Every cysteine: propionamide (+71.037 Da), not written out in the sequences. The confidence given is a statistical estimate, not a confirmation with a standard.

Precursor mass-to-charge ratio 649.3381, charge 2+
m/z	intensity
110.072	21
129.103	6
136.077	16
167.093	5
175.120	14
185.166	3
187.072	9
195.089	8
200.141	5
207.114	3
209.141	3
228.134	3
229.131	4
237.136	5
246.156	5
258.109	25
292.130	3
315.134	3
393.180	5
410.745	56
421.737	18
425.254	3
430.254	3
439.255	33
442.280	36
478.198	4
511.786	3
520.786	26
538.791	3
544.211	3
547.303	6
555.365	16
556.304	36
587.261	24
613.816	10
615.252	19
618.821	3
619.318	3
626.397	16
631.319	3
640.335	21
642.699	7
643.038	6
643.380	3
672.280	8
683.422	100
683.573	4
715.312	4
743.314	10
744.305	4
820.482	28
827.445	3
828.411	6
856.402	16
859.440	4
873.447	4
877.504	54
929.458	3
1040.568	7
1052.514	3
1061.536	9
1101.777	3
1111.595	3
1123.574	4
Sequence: ADAYGHGALPVAR - 0.99
Molecular formula: C57H88N18O17
Bond coverage: 11 of 12
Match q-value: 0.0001
What each peak is: y1 = 175.120 | y2 = 246.156 | y4 = 442.280 | y5 = 555.365 | y6 = 626.397 | y7 = 683.422 | y8 = 820.482 | y8++ = 410.745 | y9 = 877.504 | y9++ = 439.255 | y10 = 1040.568 | y10++ = 520.786 | y11 = 1111.595 | y11++ = 556.304 | y12++ = 613.816 | b2 = 187.072 | b3 = 258.109 | b5 = 478.198 | b6 = 615.252 | b7 = 672.280 | b8 = 743.314 | b9 = 856.402 | b11 = 1052.514 | b12 = 1123.574 | y2-NH3 = 229.131 | y4-NH3 = 425.254 | a6 = 587.261 | precursor-H2O++ = 640.335 | int GH-CO = 167.093 | int GH = 195.089 | int AYG = 292.130 | H immonium = 110.072 | Y immonium = 136.077

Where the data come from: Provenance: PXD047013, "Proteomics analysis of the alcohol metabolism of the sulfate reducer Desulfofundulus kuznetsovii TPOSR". Origin (species): Desulfofundulus sp. TPOSR. Conditions of this sample: strain: TPOSR (DSM 110707); genome: GCF_011393055.1; material: cells; treatment: lactate (20 mM) as electron donor; time: mid-exponential phase. Enzyme used for proteolysis: trypsin. The instrument was Orbitrap Exploris 480, and the fragmentation method was HCD.